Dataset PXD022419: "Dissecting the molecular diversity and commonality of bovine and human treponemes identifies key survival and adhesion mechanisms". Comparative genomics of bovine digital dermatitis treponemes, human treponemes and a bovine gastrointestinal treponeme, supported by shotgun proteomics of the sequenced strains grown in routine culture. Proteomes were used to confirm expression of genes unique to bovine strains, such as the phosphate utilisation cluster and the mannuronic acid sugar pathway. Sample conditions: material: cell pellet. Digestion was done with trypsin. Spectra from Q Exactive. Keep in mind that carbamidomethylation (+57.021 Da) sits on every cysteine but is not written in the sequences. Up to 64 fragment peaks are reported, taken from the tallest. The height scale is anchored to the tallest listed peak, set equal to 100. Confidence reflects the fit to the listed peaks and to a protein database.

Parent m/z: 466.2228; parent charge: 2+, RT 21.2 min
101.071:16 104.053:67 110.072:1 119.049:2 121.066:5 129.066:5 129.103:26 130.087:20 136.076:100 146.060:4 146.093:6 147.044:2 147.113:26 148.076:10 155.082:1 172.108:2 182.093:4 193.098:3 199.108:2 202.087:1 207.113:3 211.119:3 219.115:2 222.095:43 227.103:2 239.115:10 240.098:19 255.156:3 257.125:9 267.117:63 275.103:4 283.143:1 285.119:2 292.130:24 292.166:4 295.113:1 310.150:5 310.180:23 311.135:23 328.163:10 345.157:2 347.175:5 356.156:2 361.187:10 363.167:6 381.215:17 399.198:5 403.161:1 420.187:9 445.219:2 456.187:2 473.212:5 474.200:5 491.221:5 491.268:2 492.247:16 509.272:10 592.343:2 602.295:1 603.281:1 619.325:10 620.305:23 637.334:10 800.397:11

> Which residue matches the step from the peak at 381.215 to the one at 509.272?
Between the peaks lies a gap of 128.057, matching glutamine (Q), for which the residue mass is 128.059.

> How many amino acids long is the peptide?
Residue count: 7.

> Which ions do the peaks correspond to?
- y1, 147.11
- y2, 310.18
- y3, 381.22
- y4, 509.27
- y5, 637.33
- y6, 800.40
- b2, 295.11
- y1-H2O, 129.10
- y1-NH3, 130.09
- y2-H2O, 292.17
- y4-NH3, 492.25
- y5-NH3, 620.31
- a2, 267.12
- int(QQ), 257.13
- int(YQ), 292.13
- int(QQA), 328.16
- int(QAY), 363.17
- int(YQQ), 420.19
- imm Q, 101.07
- imm M, 104.05
- imm Y, 136.08

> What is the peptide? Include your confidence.
MYQQAYK
Match probability: 99%

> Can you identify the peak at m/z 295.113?
It is b2 at m/z 295.113: the first 2 residues (MY), charge 1+.

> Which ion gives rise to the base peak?
m/z 136.076 is labelled imm Y, which refers to the immonium ion of tyrosine.

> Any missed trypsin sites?
None present.